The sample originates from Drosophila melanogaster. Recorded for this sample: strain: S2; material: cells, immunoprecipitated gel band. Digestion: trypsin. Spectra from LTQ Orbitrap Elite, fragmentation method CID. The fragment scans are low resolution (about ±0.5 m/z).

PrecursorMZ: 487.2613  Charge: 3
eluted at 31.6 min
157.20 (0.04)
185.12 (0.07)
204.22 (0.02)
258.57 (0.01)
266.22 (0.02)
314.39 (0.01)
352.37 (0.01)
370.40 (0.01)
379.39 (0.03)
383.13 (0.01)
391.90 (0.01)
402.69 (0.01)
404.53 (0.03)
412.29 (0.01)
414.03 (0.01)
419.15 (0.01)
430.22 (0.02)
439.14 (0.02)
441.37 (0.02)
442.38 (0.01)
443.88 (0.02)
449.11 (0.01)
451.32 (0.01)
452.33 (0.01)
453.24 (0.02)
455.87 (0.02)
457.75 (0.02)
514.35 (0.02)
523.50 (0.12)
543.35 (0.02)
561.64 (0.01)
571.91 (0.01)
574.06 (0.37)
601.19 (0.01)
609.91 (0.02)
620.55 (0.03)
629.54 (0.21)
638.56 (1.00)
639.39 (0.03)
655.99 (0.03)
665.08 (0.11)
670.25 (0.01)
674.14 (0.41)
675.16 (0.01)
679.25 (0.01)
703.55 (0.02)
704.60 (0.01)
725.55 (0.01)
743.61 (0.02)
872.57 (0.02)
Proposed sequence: not identified
Precursor neutral mass: 1458.762 Da